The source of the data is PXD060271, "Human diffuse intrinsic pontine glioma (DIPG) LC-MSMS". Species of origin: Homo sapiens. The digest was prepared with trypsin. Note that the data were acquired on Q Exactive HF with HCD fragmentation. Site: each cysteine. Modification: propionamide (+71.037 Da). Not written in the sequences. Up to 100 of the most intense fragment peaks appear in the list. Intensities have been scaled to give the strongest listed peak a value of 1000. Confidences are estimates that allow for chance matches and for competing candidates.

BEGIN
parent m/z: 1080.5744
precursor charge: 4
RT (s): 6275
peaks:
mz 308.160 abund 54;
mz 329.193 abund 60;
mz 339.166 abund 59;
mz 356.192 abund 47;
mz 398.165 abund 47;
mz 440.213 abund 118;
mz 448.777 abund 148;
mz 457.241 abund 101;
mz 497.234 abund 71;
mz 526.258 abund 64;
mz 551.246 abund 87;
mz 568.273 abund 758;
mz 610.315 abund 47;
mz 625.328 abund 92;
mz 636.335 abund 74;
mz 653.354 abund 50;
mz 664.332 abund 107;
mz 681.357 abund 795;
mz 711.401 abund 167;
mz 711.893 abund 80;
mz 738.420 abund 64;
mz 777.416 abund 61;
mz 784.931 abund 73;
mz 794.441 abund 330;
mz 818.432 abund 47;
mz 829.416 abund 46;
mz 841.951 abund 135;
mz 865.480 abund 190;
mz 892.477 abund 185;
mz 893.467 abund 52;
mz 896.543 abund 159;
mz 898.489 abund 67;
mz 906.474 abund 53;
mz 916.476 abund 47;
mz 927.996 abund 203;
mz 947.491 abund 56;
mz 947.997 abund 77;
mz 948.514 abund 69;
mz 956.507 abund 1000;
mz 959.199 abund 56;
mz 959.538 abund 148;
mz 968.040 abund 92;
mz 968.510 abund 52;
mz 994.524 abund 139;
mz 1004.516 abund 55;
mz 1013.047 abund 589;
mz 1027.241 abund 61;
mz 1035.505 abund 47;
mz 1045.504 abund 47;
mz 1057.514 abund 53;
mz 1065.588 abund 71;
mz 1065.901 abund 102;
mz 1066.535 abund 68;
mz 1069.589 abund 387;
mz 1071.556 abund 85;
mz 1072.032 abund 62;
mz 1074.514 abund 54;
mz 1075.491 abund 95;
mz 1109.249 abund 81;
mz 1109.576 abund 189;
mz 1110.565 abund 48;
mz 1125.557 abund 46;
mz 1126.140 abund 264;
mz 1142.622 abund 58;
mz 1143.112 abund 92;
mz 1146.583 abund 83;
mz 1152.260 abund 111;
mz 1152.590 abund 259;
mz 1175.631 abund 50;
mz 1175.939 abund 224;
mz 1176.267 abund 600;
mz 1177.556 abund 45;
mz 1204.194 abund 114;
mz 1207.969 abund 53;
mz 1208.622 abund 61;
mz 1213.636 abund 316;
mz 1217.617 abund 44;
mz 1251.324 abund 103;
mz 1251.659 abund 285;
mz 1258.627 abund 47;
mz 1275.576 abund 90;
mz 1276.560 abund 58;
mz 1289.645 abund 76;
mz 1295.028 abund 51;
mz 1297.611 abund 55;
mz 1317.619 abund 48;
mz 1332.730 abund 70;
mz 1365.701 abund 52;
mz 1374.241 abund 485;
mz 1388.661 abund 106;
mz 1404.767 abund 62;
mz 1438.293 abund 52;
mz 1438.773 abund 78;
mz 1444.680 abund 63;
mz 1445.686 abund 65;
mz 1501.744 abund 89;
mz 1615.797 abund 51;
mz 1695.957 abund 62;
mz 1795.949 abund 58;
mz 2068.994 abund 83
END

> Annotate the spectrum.
329.193 y3 +PGR; 896.543 y8; 448.777 y8++; 711.401 y13++; 784.931 y14++ +F; 841.951 y15++ +N; 892.477 y16++ +T; 927.996 y17++ +A; 956.507 y18++ +G; 1013.047 y19++ +I; 1069.589 y20++ +I; 1126.140 y21++ +I; 1374.241 y26++; 1438.293 y27++ +K; 959.199 y27+++; 1109.249 y31+++; 1152.260 y32+++ +E; 1175.939 y33+++ +A; 1213.636 y34+++ +L; 1251.324 y35+++ +L; 440.213 b4; 568.273 b5 +Q; 681.357 b6 +L; 794.441 b7 +L; 865.480 b8 +A; 994.524 b9 +E; 1125.557 b10 +M; 1297.611 b12 +DG; 1444.680 b13 +F; 2068.994 b19; 1404.767 y13-NH3; 947.491 y18-H2O++; 947.997 y18-NH3++; 308.160 b3-H2O; 551.246 b5-NH3; 664.332 b6-NH3; 777.416 b7-NH3; 356.192 int INQ; 398.165 int PNEG; 457.241 int TINQ; 497.234 int PNEGV; 610.315 int PNEGVI; 959.538 y27+++ iso1; 1109.576 y31+++ iso1; 1152.590 y32+++ iso1; 1176.267 y33+++ iso1; 1251.659 y35+++ iso1; 1445.686 b13 iso1

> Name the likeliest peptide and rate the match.
(-17.03)-QTINQLLAEMDGFKPNEGVIIIGATNFPEALDNALIRPGR 99%